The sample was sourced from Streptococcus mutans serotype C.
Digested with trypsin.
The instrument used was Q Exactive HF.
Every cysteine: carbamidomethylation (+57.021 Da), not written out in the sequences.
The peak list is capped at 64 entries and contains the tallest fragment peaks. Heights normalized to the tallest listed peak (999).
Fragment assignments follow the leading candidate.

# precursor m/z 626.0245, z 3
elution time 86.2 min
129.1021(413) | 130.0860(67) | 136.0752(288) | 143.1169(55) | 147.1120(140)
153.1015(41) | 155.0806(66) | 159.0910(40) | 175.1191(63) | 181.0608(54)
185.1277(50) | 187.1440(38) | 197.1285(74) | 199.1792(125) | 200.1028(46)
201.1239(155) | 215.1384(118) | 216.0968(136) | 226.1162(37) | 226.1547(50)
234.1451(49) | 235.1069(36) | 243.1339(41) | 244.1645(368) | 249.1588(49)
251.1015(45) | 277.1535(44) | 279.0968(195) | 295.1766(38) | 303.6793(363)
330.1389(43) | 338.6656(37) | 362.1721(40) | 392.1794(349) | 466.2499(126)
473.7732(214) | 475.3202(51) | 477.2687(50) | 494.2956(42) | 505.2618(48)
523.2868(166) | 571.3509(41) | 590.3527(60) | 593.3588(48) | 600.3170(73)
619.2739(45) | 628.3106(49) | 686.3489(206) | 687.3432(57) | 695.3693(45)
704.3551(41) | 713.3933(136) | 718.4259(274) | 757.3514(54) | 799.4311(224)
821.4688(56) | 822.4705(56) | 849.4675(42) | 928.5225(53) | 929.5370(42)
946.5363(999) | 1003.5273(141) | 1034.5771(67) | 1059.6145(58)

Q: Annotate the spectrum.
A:
129.10,y1-H2O
130.09,y1-NH3
136.08,imm(Y)
147.11,y1
200.10,b2
234.15,y2
295.18,b3-H2O
392.18,int(IDY)
473.77,y8²⁺
475.32,y4
505.26,int(LIDY)
523.29,b5-H2O
590.35,y5
600.32,int(PMKDK)
686.35,b6-H2O
687.34,b6-NH3
704.36,b6
799.43,b7-H2O
928.52,y8-H2O
946.54,y8
1059.61,y9

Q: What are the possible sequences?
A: QALIDYLIPMKDKLSK (very strong, 99%)

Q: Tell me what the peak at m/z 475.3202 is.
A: Ion y4 is the peak at m/z 475.3202: the last 4 residues (KLSK), charge 1+.